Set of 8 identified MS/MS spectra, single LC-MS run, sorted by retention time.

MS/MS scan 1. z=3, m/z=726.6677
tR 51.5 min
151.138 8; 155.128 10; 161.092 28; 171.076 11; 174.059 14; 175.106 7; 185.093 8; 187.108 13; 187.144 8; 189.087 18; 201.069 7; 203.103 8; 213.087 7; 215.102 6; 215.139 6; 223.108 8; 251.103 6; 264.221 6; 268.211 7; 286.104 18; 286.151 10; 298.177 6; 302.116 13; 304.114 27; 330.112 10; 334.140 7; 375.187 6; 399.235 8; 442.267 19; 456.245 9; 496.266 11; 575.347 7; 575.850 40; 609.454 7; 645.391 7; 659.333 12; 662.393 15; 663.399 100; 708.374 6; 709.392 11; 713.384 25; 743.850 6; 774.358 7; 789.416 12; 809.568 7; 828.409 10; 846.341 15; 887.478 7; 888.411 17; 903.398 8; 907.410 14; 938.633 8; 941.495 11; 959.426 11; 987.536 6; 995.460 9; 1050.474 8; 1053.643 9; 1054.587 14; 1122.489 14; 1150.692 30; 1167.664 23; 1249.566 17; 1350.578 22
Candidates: {"TSDVTSTK[+8.0142]GNEFEDYC[+125.0477]LK[+8.0142]": "90%"}
Neutral mass: 2176.981 Da
Annotation:
151.138 8 (none); 155.128 10 (y1); 161.092 28 (a2); 171.076 11 (b2-H2O); 174.059 14 (none); 175.106 7 (none); 185.093 8 (none); 187.108 13 (none); 187.144 8 (none); 189.087 18 (b2); 201.069 7 (none); 203.103 8 (none); 213.087 7 (none); 215.102 6 (none); 215.139 6 (none); 223.108 8 (none); 251.103 6 (none); 264.221 6 (none); 268.211 7 (y2); 286.104 18 (b3-H2O); 286.151 10 (none); 298.177 6 (none); 302.116 13 (none); 304.114 27 (b3); 330.112 10 (none); 334.140 7 (none); 375.187 6 (none); 399.235 8 (none); 442.267 19 (none); 456.245 9 (none); 496.266 11 (y3); 575.347 7 (none); 575.850 40 (none); 609.454 7 (none); 645.391 7 (none); 659.333 12 (y4); 662.393 15 (none); 663.399 100 (none); 708.374 6 (none); 709.392 11 (none); 713.384 25 (none); 743.850 6 (y11 2+); 774.358 7 (y5); 789.416 12 (none); 809.568 7 (none); 828.409 10 (none); 846.341 15 (none); 887.478 7 (none); 888.411 17 (y14 2+); 903.398 8 (y6); 907.410 14 (none); 938.633 8 (none); 941.495 11 (none); 959.426 11 (none); 987.536 6 (none); 995.460 9 (y16 2+); 1050.474 8 (y7); 1053.643 9 (none); 1054.587 14 (none); 1122.489 14 (none); 1150.692 30 (none); 1167.664 23 (none); 1249.566 17 (none); 1350.578 22 (y10)

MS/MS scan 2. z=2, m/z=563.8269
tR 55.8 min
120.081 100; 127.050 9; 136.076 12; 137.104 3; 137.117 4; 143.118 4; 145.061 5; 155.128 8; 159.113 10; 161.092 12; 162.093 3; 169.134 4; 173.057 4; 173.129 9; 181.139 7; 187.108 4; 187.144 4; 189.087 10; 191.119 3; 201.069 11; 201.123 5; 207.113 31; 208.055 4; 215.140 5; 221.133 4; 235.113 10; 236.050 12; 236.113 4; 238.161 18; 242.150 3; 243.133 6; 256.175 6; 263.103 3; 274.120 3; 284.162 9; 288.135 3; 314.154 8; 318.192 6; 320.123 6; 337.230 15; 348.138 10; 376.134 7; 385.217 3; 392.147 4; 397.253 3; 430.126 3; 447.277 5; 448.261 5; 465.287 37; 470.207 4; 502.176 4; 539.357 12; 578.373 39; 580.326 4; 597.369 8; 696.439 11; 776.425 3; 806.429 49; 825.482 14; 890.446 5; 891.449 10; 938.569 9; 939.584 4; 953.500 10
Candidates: {"TSLEVSLLEK[+8.0142]": "90%"}
Formula: C43[13C]6H87N9[15N]2O18
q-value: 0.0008
Neutral mass: 1125.639 Da
Annotation:
120.081 100 (none); 127.050 9 (none); 136.076 12 (none); 137.104 3 (none); 137.117 4 (y1-H2O); 143.118 4 (none); 145.061 5 (none); 155.128 8 (y1); 159.113 10 (none); 161.092 12 (a2); 162.093 3 (none); 169.134 4 (none); 173.057 4 (none); 173.129 9 (none); 181.139 7 (none); 187.108 4 (none); 187.144 4 (none); 189.087 10 (b2); 191.119 3 (none); 201.069 11 (none); 201.123 5 (none); 207.113 31 (none); 208.055 4 (none); 215.140 5 (none); 221.133 4 (none); 235.113 10 (none); 236.050 12 (none); 236.113 4 (none); 238.161 18 (none); 242.150 3 (none); 243.133 6 (none); 256.175 6 (none); 263.103 3 (none); 274.120 3 (none); 284.162 9 (b3-H2O); 288.135 3 (none); 314.154 8 (none); 318.192 6 (none); 320.123 6 (none); 337.230 15 (none); 348.138 10 (none); 376.134 7 (none); 385.217 3 (none); 392.147 4 (none); 397.253 3 (y3); 430.126 3 (none); 447.277 5 (none); 448.261 5 (none); 465.287 37 (none); 470.207 4 (none); 502.176 4 (none); 539.357 12 (none); 578.373 39 (none); 580.326 4 (none); 597.369 8 (y5); 696.439 11 (y6); 776.425 3 (none); 806.429 49 (none); 825.482 14 (y7); 890.446 5 (none); 891.449 10 (none); 938.569 9 (y8); 939.584 4 (none); 953.500 10 (none)

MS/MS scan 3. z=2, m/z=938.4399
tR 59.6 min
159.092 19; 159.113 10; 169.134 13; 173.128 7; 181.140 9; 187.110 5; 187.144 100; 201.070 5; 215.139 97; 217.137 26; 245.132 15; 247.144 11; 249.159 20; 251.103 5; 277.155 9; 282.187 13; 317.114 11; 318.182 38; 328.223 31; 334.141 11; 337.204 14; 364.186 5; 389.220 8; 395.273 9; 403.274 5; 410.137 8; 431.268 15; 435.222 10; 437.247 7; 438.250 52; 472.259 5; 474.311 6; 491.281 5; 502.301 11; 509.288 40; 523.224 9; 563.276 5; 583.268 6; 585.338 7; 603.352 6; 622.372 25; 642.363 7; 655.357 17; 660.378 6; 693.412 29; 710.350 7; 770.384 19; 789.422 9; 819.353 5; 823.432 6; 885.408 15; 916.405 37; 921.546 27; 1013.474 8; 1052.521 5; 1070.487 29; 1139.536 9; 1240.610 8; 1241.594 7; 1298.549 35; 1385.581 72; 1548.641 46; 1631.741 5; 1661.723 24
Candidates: {"TILYSC[+125.0477]GQDDMEITR[+6.0201]": "90%"}
Neutral mass: 1874.865 Da
Annotation:
159.092 19 (none); 159.113 10 (none); 169.134 13 (none); 173.128 7 (none); 181.140 9 (y1); 187.110 5 (none); 187.144 100 (a2); 201.070 5 (none); 215.139 97 (b2); 217.137 26 (none); 245.132 15 (none); 247.144 11 (none); 249.159 20 (int. LY-CO); 251.103 5 (int. YS); 277.155 9 (int. LY); 282.187 13 (y2); 317.114 11 (none); 318.182 38 (none); 328.223 31 (b3); 334.141 11 (none); 337.204 14 (none); 364.186 5 (int. LYS); 389.220 8 (none); 395.273 9 (y3); 403.274 5 (none); 410.137 8 (none); 431.268 15 (none); 435.222 10 (none); 437.247 7 (none); 438.250 52 (none); 472.259 5 (none); 474.311 6 (none); 491.281 5 (b4); 502.301 11 (none); 509.288 40 (none); 523.224 9 (none); 563.276 5 (none); 583.268 6 (none); 585.338 7 (none); 603.352 6 (none); 622.372 25 (none); 642.363 7 (none); 655.357 17 (y5); 660.378 6 (none); 693.412 29 (none); 710.350 7 (none); 770.384 19 (y6); 789.422 9 (none); 819.353 5 (none); 823.432 6 (none); 885.408 15 (y7); 916.405 37 (none); 921.546 27 (none); 1013.474 8 (y8); 1052.521 5 (none); 1070.487 29 (y9); 1139.536 9 (none); 1240.610 8 (none); 1241.594 7 (none); 1298.549 35 (y10); 1385.581 72 (y11); 1548.641 46 (y12); 1631.741 5 (none); 1661.723 24 (y13)

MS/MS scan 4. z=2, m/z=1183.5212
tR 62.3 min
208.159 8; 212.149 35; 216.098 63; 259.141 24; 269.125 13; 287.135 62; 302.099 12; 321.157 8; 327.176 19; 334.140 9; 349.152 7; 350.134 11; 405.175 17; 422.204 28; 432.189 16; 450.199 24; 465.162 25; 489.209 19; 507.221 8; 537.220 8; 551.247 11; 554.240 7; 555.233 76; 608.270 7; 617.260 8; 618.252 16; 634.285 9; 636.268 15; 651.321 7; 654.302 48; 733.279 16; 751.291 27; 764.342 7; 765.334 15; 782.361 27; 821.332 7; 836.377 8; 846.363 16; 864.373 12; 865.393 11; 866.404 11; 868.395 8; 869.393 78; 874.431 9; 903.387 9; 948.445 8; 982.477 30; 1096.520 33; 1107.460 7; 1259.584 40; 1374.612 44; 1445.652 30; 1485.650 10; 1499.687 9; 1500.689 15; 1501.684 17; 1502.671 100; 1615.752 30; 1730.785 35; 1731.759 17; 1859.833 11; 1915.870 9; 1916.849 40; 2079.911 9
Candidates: {"TGGAYGEDLGADYNLSQVC[+125.0477]DGK[+8.0142]": "90%"}
Neutral mass: 2365.028 Da
Annotation:
208.159 8 (none); 212.149 35 (y2); 216.098 63 (b3); 259.141 24 (a4); 269.125 13 (b4-H2O); 287.135 62 (b4); 302.099 12 (int. GED); 321.157 8 (none); 327.176 19 (y3); 334.140 9 (none); 349.152 7 (int. GGAY); 350.134 11 (int. YGE); 405.175 17 (none); 422.204 28 (a5); 432.189 16 (b5-H2O); 450.199 24 (b5); 465.162 25 (int. YGED); 489.209 19 (b6-H2O); 507.221 8 (b6); 537.220 8 (y4-H2O); 551.247 11 (none); 554.240 7 (none); 555.233 76 (y4); 608.270 7 (a7); 617.260 8 (none); 618.252 16 (b7-H2O); 634.285 9 (none); 636.268 15 (b7); 651.321 7 (none); 654.302 48 (y5); 733.279 16 (b8-H2O); 751.291 27 (b8); 764.342 7 (none); 765.334 15 (y6-NH3); 782.361 27 (y6); 821.332 7 (none); 836.377 8 (a9); 846.363 16 (b9-H2O); 864.373 12 (b9); 865.393 11 (none); 866.404 11 (none); 868.395 8 (none); 869.393 78 (y7); 874.431 9 (none); 903.387 9 (b10-H2O); 948.445 8 (none); 982.477 30 (y8); 1096.520 33 (y9); 1107.460 7 (b12); 1259.584 40 (y10); 1374.612 44 (y11); 1445.652 30 (y12); 1485.650 10 (y13-NH3); 1499.687 9 (none); 1500.689 15 (none); 1501.684 17 (none); 1502.671 100 (y13); 1615.752 30 (y14); 1730.785 35 (y15); 1731.759 17 (none); 1859.833 11 (y16); 1915.870 9 (none); 1916.849 40 (y17); 2079.911 9 (y18)

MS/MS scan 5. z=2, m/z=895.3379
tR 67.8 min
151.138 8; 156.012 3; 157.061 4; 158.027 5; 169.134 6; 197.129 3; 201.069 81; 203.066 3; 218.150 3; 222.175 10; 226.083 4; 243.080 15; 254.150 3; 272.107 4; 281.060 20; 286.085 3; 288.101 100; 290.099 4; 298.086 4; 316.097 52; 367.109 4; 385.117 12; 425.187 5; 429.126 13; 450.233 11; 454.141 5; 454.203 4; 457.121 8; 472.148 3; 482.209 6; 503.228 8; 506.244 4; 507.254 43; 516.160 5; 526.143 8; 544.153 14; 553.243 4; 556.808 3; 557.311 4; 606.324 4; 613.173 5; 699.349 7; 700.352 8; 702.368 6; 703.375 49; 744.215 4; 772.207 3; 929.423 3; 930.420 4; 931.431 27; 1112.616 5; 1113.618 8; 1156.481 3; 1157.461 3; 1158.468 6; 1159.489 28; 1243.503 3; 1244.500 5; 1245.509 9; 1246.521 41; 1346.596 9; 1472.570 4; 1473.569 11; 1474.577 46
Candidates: {"SC[+125.0477]C[+125.0477]SC[+125.0477]C[+125.0477]PVGC[+125.0477]AK[+4.0251]": "90%"}
Neutral mass: 1788.661 Da
Annotation:
151.138 8 (y1); 156.012 3 (none); 157.061 4 (none); 158.027 5 (none); 169.134 6 (int. PV-CO); 197.129 3 (int. PV); 201.069 81 (none); 203.066 3 (none); 218.150 3 (none); 222.175 10 (y2); 226.083 4 (none); 243.080 15 (none); 254.150 3 (int. PVG); 272.107 4 (none); 281.060 20 (none); 286.085 3 (int. GC[+125.0477]); 288.101 100 (a2); 290.099 4 (none); 298.086 4 (b2-H2O); 316.097 52 (b2); 367.109 4 (none); 385.117 12 (none); 425.187 5 (int. C[+125.0477]PV); 429.126 13 (int. C[+125.0477]C[+125.0477]-CO); 450.233 11 (y3); 454.141 5 (none); 454.203 4 (none); 457.121 8 (int. C[+125.0477]C[+125.0477]); 472.148 3 (none); 482.209 6 (int. C[+125.0477]PVG); 503.228 8 (none); 506.244 4 (none); 507.254 43 (y4); 516.160 5 (a3); 526.143 8 (b3-H2O); 544.153 14 (b3); 553.243 4 (int. PVGC[+125.0477]A); 556.808 3 (none); 557.311 4 (none); 606.324 4 (y5); 613.173 5 (b4-H2O); 699.349 7 (none); 700.352 8 (none); 702.368 6 (none); 703.375 49 (y6); 744.215 4 (none); 772.207 3 (int. C[+125.0477]C[+125.0477]SC[+125.0477]); 929.423 3 (none); 930.420 4 (none); 931.431 27 (y7); 1112.616 5 (none); 1113.618 8 (none); 1156.481 3 (none); 1157.461 3 (none); 1158.468 6 (none); 1159.489 28 (y8); 1243.503 3 (none); 1244.500 5 (none); 1245.509 9 (none); 1246.521 41 (y9); 1346.596 9 (none); 1472.570 4 (none); 1473.569 11 (none); 1474.577 46 (y10)

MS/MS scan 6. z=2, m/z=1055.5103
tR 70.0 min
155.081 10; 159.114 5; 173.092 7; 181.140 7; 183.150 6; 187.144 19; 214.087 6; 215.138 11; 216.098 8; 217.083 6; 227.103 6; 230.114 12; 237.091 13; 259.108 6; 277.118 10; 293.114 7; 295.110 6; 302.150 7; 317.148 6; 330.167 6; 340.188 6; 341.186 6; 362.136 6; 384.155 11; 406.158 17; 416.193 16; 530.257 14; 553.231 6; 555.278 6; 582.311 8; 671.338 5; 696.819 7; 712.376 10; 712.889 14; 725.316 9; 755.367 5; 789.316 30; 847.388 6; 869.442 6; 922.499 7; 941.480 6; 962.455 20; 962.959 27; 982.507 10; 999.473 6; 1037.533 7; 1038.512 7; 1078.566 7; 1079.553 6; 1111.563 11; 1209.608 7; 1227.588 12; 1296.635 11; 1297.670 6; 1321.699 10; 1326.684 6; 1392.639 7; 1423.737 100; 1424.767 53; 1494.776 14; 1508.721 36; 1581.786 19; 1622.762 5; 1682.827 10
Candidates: {"SVPGFNPDSMC[+125.0477]ESQVIIR[+6.0201]": "90%"}
Neutral mass: 2109.006 Da
Annotation:
155.081 10 (none); 159.114 5 (a2); 173.092 7 (none); 181.140 7 (y1); 183.150 6 (none); 187.144 19 (none); 214.087 6 (none); 215.138 11 (none); 216.098 8 (none); 217.083 6 (none); 227.103 6 (none); 230.114 12 (none); 237.091 13 (none); 259.108 6 (none); 277.118 10 (none); 293.114 7 (none); 295.110 6 (none); 302.150 7 (none); 317.148 6 (none); 330.167 6 (none); 340.188 6 (none); 341.186 6 (b4); 362.136 6 (none); 384.155 11 (none); 406.158 17 (none); 416.193 16 (none); 530.257 14 (none); 553.231 6 (none); 555.278 6 (none); 582.311 8 (none); 671.338 5 (none); 696.819 7 (none); 712.376 10 (none); 712.889 14 (none); 725.316 9 (none); 755.367 5 (none); 789.316 30 (none); 847.388 6 (none); 869.442 6 (none); 922.499 7 (none); 941.480 6 (none); 962.455 20 (y16 2+); 962.959 27 (y16 2+ 13C); 982.507 10 (none); 999.473 6 (none); 1037.533 7 (none); 1038.512 7 (none); 1078.566 7 (y8); 1079.553 6 (none); 1111.563 11 (none); 1209.608 7 (y9); 1227.588 12 (none); 1296.635 11 (y10); 1297.670 6 (none); 1321.699 10 (none); 1326.684 6 (none); 1392.639 7 (none); 1423.737 100 (none); 1424.767 53 (none); 1494.776 14 (none); 1508.721 36 (y12); 1581.786 19 (none); 1622.762 5 (y13); 1682.827 10 (none)

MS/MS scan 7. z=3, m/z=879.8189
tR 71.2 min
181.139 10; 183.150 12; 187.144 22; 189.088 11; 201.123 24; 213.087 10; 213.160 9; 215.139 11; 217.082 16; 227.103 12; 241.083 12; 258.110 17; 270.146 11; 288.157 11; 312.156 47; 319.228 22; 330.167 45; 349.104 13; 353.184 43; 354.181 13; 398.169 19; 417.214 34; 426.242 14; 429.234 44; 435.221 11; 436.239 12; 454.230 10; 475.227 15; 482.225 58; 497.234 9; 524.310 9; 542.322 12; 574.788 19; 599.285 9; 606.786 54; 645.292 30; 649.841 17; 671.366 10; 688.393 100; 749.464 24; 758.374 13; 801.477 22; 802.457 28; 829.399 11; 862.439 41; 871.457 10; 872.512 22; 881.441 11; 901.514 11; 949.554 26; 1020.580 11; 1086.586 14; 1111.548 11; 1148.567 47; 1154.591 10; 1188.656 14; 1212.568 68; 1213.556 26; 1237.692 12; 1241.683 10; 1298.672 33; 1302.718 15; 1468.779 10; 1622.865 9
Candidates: {"DTIVLLC[+125.0477]K[+4.0251]PEPELNAAIPSANPAK[+4.0251]": "90%"}
Neutral mass: 2636.435 Da
Annotation:
181.139 10 (none); 183.150 12 (none); 187.144 22 (none); 189.088 11 (a2); 201.123 24 (none); 213.087 10 (none); 213.160 9 (none); 215.139 11 (none); 217.082 16 (b2); 227.103 12 (none); 241.083 12 (none); 258.110 17 (none); 270.146 11 (none); 288.157 11 (none); 312.156 47 (b3-H2O); 319.228 22 (y3); 330.167 45 (b3); 349.104 13 (none); 353.184 43 (none); 354.181 13 (none); 398.169 19 (none); 417.214 34 (none); 426.242 14 (none); 429.234 44 (b4); 435.221 11 (none); 436.239 12 (none); 454.230 10 (int. PELN); 475.227 15 (none); 482.225 58 (none); 497.234 9 (none); 524.310 9 (b5-H2O); 542.322 12 (b5); 574.788 19 (none); 599.285 9 (none); 606.786 54 (none); 645.292 30 (none); 649.841 17 (none); 671.366 10 (y7-NH3); 688.393 100 (y7); 749.464 24 (none); 758.374 13 (none); 801.477 22 (y8); 802.457 28 (none); 829.399 11 (none); 862.439 41 (none); 871.457 10 (none); 872.512 22 (y9); 881.441 11 (none); 901.514 11 (none); 949.554 26 (none); 1020.580 11 (none); 1086.586 14 (none); 1111.548 11 (none); 1148.567 47 (none); 1154.591 10 (none); 1188.656 14 (none); 1212.568 68 (none); 1213.556 26 (none); 1237.692 12 (none); 1241.683 10 (b10); 1298.672 33 (none); 1302.718 15 (none); 1468.779 10 (none); 1622.865 9 (y16)

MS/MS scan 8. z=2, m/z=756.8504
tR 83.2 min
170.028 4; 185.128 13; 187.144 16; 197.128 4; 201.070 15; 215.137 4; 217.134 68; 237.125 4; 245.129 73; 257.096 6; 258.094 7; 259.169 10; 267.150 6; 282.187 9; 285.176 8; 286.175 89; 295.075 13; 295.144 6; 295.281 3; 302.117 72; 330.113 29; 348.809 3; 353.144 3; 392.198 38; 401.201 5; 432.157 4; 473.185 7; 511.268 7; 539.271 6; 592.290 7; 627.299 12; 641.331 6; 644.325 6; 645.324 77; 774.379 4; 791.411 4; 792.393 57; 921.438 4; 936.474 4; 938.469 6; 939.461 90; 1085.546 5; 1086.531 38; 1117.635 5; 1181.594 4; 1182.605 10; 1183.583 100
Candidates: {"TC[+125.0477]PFFFPFDTR[+10.0083]": "90%"}
Neutral mass: 1511.686 Da
Annotation:
170.028 4 (none); 185.128 13 (y1); 187.144 16 (none); 197.128 4 (none); 201.070 15 (none); 215.137 4 (none); 217.134 68 (int. PF-CO); 237.125 4 (none); 245.129 73 (int. PF); 257.096 6 (none); 258.094 7 (none); 259.169 10 (none); 267.150 6 (int. FF-CO); 282.187 9 (none); 285.176 8 (none); 286.175 89 (y2); 295.075 13 (none); 295.144 6 (int. FF); 295.281 3 (none); 302.117 72 (a2); 330.113 29 (b2); 348.809 3 (none); 353.144 3 (none); 392.198 38 (int. PFF); 401.201 5 (y3); 432.157 4 (none); 473.185 7 (int. C[+125.0477]PF); 511.268 7 (none); 539.271 6 (none); 592.290 7 (y9 2+); 627.299 12 (none); 641.331 6 (none); 644.325 6 (none); 645.324 77 (y5); 774.379 4 (y6-H2O); 791.411 4 (none); 792.393 57 (y6); 921.438 4 (none); 936.474 4 (none); 938.469 6 (none); 939.461 90 (y7); 1085.546 5 (none); 1086.531 38 (y8); 1117.635 5 (none); 1181.594 4 (none); 1182.605 10 (none); 1183.583 100 (y9)

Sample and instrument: The sample material stems from Homo sapiens. The study asks how cells tolerate RNA damage caused by the chemotherapeutic nucleoside analogue azacytidine, and identifies RNF25 as a resistance factor and GCN1/GCN2 as mediators of the integrated stress response. Triple-SILAC-labelled HAP1 cells of different genotypes (control AAVS, RNF25, GCN1 or GCN2 knockout) were treated with cytidine or azacytidine for 4 hours. Labels were pooled, and ubiquitylome (diGly) and phosphoproteome enrichments were analysed. Recorded for this sample: strain: HAP1; material: cells; dose: 5 µM; time: 4 hours; extract: diGly (ubiquitin remnant) peptide enrichment. Enzymatic digestion was performed using trypsin. Fragment spectra were generated by HCD and measured on Q Exactive Plus.